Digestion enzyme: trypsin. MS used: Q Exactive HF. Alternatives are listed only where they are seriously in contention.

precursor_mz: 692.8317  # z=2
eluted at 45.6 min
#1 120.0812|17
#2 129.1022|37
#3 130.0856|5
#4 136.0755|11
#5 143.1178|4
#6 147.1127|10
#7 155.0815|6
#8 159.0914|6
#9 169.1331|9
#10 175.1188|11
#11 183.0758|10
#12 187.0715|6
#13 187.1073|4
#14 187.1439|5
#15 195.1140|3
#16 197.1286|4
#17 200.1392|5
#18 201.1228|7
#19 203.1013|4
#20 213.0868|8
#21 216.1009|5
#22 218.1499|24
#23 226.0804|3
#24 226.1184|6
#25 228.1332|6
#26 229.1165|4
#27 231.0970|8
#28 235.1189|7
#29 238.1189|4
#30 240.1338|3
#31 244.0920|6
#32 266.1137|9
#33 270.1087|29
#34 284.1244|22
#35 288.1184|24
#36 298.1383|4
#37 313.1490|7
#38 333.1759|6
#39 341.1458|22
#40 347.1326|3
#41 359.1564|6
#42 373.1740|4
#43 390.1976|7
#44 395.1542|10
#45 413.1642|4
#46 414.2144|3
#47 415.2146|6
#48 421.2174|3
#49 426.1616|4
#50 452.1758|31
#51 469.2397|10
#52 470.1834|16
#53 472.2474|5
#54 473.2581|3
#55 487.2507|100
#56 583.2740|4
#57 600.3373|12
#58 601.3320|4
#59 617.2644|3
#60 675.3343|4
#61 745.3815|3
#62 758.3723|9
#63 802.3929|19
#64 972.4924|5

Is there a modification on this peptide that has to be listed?
Yes. To be listed: cyclisation to pyroglutamate on the N-terminus.

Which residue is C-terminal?
Lysine, written K.

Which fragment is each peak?
y1+ 147.11, y2+ 218.15, y3+ 333.18, y4+ 390.20, y5+ 487.25, y6+ 600.34, y8+ 802.39, y10+ 972.49, b2+ 183.08, b3+ 284.12, b4+ 413.16, b5+ 470.18, b6+ 583.27, y1-H2O+ 129.10, y1-NH3+ 130.09, y2-H2O+ 200.14, y2-NH3+ 201.12, y4-NH3+ 373.17, y5-H2O+ 469.24, b3-H2O+ 266.11, b4-H2O+ 395.15, b5-H2O+ 452.18, a2+ 155.08, EG internal 187.07, TE-CO internal 203.10, TE-H2O internal 213.09, DI internal 229.12, TE internal 231.10, GDA internal 244.09, PGD internal 270.11, TEG internal 288.12, PGDA internal 341.15, ATEG internal 359.16

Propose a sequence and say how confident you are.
{"(-17.03)-QATEGLSDIPGDAK": 0.99}

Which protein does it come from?
Conidiation-specific protein 6 (Aud_008209, A0A8E0QWM0, Aspergillus udagawae), residues 127 to 140; it is shared, with other genes numbering 4.

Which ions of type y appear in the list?
y1, y2, y3, y4, y5, y6, y8 and y10.

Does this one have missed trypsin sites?
Missed sites: 0.